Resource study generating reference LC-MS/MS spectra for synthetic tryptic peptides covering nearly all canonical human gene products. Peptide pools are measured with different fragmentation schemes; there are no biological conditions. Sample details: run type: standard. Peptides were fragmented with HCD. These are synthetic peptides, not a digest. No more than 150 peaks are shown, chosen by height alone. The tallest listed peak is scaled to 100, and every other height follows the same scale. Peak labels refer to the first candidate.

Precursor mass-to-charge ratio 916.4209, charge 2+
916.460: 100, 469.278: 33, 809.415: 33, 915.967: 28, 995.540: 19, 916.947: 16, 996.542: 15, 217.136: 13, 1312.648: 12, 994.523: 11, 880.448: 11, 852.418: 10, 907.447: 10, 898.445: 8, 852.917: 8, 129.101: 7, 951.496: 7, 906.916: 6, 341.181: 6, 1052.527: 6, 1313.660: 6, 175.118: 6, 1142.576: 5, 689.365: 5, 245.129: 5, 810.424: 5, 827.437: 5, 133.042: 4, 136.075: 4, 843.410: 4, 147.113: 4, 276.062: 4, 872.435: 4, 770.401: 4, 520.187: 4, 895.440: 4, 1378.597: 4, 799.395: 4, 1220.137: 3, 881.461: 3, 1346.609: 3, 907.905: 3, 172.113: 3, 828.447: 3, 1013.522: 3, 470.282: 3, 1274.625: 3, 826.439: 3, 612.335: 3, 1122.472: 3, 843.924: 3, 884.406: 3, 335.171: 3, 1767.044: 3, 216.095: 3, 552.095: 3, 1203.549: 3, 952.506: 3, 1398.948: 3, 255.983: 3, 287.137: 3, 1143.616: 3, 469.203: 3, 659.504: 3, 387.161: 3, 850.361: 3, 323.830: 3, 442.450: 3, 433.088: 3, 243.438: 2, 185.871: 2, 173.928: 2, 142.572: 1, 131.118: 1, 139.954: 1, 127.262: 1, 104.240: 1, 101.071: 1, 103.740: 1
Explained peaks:
m/z 469.278: y5
m/z 809.415: y9
m/z 217.136: a2
m/z 1312.648: y14
m/z 880.448: y10
m/z 129.101: y1-H2O
m/z 951.496: y11
m/z 341.181: internal TAAP
m/z 1052.527: y12
m/z 1313.660: y14 13C
m/z 245.129: b2
m/z 810.424: y9 13C
m/z 133.042: C(cam) immonium
m/z 136.075: Y immonium
m/z 147.113: y1
m/z 520.187: b4
m/z 907.905: parent-NH3 2+
m/z 470.282: y5 13C
m/z 952.506: y11 13C
Peptide call: MIC[Carbamidomethyl]DPYTAAPGGEPPGAK - very likely
Molecular formula: C79H122N20O26S2; Calculated mass: 1830.8281 Da; Precursor error: -0.4 ppm; Share of listed intensity explained: 31%; Neutral mass: 1830.827 Da